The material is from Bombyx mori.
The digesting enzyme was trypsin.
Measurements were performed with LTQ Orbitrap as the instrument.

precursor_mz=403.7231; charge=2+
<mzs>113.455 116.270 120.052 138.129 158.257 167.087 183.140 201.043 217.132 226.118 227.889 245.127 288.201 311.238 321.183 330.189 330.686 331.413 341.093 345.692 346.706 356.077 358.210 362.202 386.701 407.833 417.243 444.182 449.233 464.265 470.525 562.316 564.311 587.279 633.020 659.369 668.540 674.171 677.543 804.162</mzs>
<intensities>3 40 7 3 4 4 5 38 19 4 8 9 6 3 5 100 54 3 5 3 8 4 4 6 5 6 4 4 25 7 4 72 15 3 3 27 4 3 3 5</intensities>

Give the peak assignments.
| m/z | ion |
|---|---|
| 362.202 | y4 |
| 449.233 | y5 +S |
| 562.316 | y6 +L |
| 659.369 | y7 +P |
| 330.189 | y7²⁺ |
| 245.127 | b2 +FP |
| 358.210 | b3 +L |
| 321.183 | y7-H2O²⁺ |
| 217.132 | a2 |

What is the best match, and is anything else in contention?
FPLSGSAK
Est. probability: 0.95